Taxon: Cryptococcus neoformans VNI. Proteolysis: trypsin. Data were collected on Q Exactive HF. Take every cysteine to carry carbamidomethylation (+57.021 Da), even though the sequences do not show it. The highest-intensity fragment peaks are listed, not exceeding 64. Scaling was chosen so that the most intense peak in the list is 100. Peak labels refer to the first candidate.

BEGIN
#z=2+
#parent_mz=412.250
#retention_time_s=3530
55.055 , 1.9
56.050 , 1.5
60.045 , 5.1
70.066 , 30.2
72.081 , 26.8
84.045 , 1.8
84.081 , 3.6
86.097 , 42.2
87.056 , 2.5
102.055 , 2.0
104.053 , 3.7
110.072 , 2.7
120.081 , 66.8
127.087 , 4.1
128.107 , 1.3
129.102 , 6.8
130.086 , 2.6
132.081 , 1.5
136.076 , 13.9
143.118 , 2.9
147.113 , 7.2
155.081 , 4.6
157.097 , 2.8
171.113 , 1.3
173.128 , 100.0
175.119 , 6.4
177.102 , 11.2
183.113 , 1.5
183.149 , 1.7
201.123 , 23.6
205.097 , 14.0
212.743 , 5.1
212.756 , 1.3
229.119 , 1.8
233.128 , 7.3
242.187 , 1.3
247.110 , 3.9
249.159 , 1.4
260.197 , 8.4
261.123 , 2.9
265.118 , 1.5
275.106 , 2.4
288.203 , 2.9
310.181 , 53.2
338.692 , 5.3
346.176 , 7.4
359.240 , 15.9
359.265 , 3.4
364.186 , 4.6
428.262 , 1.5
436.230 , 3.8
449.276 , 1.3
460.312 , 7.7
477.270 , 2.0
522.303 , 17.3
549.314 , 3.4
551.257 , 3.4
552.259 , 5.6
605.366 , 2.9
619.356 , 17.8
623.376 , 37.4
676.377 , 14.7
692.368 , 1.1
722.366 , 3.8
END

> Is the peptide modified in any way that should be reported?
No modification to report.

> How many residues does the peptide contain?
7 residues in total.

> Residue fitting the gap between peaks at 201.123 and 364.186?
Measured gap 163.063 versus residue mass 163.063: a match to tyrosine (Y).

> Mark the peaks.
[(147.113, "y1 +K"), (260.197, "y2 +L"), (359.265, "y3 +V"), (460.312, "y4 +T"), (623.376, "y5 +Y"), (201.123, "b2 +SL"), (364.186, "b3 +Y"), (129.102, "y1-H2O"), (130.086, "y1-NH3"), (242.187, "y2-H2O"), (605.366, "y5-H2O"), (183.113, "b2-H2O"), (346.176, "b3-H2O"), (60.045, "a1"), (173.128, "a2"), (247.110, "int. YT-H2O"), (265.118, "int. YT"), (477.270, "int. LYTV"), (72.081, "Imm-V"), (84.081, "Imm-K-NH3"), (86.097, "Imm-L/I"), (136.076, "Imm-Y")]

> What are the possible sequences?
SLYTVLK
P(correct): 99%

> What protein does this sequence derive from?
Small ribosomal subunit protein uS10m (CNAG_04400, J9VUN7), residues 122 to 128.

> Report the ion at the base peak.
m/z 173.128 is due to a2, that is, the first 2 residues (SL), charge 1+, minus CO.

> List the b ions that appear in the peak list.
b2 and b3.